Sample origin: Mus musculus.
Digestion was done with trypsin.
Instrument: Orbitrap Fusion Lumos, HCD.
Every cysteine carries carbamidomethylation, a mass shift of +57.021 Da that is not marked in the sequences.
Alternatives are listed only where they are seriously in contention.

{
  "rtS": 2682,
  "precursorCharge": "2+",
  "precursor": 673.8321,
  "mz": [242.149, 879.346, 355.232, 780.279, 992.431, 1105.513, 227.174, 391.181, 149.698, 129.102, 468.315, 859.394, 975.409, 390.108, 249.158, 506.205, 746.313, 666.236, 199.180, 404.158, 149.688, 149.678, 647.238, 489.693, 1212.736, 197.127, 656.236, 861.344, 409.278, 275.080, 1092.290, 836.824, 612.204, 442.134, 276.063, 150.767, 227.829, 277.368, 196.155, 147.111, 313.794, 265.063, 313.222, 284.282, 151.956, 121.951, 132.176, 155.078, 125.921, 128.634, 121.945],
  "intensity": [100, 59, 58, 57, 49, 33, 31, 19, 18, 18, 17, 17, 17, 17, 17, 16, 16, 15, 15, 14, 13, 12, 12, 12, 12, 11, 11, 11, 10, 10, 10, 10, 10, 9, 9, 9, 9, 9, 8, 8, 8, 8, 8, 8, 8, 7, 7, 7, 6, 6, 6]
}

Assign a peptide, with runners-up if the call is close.
- GAILLVNCDKED, 99%

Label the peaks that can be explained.
199.180 internal IL-CO | 227.174 internal IL | 242.149 b3 | 275.080 internal NC | 276.063 internal CD | 355.232 b4 | 390.108 internal NCD | 391.181 y3 | 404.158 internal CDK | 468.315 b5 | 506.205 y4 | 666.236 y5 | 780.279 y6 | 861.344 y7-H2O | 879.346 y7 | 975.409 y8-NH3 | 992.431 y8 | 1105.513 y9

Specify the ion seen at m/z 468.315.
The peak at m/z 468.315 is the ion b5, which here means the first 5 residues (GAILL), charge 1+.